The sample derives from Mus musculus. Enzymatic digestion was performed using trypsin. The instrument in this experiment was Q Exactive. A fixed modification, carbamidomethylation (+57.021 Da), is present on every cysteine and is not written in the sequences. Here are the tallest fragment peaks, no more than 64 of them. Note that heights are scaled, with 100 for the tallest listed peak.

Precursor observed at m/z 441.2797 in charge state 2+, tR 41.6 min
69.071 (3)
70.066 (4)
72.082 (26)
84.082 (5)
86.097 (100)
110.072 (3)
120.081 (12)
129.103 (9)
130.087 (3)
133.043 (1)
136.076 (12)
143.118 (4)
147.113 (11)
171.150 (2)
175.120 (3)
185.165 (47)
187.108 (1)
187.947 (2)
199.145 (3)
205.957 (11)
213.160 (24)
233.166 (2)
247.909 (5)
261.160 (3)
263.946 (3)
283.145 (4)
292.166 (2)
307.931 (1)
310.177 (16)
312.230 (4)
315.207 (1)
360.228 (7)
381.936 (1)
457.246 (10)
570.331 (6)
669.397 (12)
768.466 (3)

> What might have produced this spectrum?
IVVLFYK
Probability: 0.99

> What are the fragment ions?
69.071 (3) [none]
70.066 (4) [none]
72.082 (26) [V immonium]
84.082 (5) [K-17 immonium]
86.097 (100) [L/I immonium]
110.072 (3) [none]
120.081 (12) [F immonium]
129.103 (9) [y1-18]
130.087 (3) [y1-17]
133.043 (1) [none]
136.076 (12) [Y immonium]
143.118 (4) [none]
147.113 (11) [y1]
171.150 (2) [internal VV-28]
175.120 (3) [none]
185.165 (47) [a2]
187.108 (1) [none]
187.947 (2) [none]
199.145 (3) [internal VV]
205.957 (11) [none]
213.160 (24) [b2]
233.166 (2) [internal LF-28]
247.909 (5) [none]
261.160 (3) [internal LF]
263.946 (3) [none]
283.145 (4) [none]
292.166 (2) [y2-18]
307.931 (1) [none]
310.177 (16) [y2]
312.230 (4) [b3]
315.207 (1) [none]
360.228 (7) [internal VLF]
381.936 (1) [none]
457.246 (10) [y3]
570.331 (6) [y4]
669.397 (12) [y5]
768.466 (3) [y6]